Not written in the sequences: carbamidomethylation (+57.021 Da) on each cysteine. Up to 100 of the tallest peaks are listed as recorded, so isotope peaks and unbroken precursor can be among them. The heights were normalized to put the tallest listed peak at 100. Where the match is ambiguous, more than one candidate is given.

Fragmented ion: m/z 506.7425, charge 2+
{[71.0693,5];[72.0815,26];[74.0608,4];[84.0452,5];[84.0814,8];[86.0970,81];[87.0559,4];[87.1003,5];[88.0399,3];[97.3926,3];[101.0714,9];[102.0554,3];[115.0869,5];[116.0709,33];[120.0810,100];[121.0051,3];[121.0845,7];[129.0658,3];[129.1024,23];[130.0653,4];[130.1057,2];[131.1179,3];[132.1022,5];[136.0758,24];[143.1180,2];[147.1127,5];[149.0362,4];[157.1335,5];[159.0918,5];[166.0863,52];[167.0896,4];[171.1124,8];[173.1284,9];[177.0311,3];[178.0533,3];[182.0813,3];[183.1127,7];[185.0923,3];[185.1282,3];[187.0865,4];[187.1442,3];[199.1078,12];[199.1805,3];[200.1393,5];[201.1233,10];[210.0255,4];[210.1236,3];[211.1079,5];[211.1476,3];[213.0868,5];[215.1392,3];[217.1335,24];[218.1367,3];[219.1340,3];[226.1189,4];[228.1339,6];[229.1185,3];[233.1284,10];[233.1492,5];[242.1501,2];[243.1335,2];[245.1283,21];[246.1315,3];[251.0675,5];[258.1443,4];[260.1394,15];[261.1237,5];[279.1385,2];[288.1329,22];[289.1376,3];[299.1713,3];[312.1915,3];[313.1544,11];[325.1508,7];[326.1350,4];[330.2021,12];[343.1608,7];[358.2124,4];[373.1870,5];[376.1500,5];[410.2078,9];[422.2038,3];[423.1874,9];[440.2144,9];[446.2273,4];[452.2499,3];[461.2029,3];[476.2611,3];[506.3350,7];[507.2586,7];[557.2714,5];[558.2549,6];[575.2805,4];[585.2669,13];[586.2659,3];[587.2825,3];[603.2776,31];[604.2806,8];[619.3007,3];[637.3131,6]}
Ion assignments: y1 166.0863, y2 313.1544, y3 410.2078, b2 228.1339, b3 343.1608, b4 440.2144, b5 603.2776, b2-H2O 210.1236, b2-NH3 211.1079, b3-H2O 325.1508, b3-NH3 326.1350, b4-H2O 422.2038, b4-NH3 423.1874, b5-H2O 585.2669, a1 101.0714, a2 200.1393, a5 575.2805, internal DPY 376.1500, imm(V) 72.0815, imm(Q-NH3) 84.0452, imm(D) 88.0399, imm(F) 120.0810, imm(Y) 136.0758, imm(F) iso1 121.0845, y1 iso1 167.0896, b5-H2O iso1 586.2659, b5 iso1 604.2806
Rank 1: QVDPYPFF (confidence 99%)
PTMs: none; Monoisotopic mass: 1011.4702 Da; Explained intensity: 42%; Source protein: Uncharacterized protein (PLOB_00033580, A0ABN8NZN7); Protein positions: 744-751; Neutral mass: 1011.470 Da; Cleavage: one end was not made by the enzyme

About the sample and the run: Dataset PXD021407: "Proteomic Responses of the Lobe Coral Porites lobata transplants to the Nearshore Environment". Sample source (organism): Porites lobata. Sample details: material: coral fragment; extract: host S9 post-mitochondrial protein fraction, tryptic digest. Protease for the digest: trypsin. MS/MS on Q Exactive, fragmentation by HCD.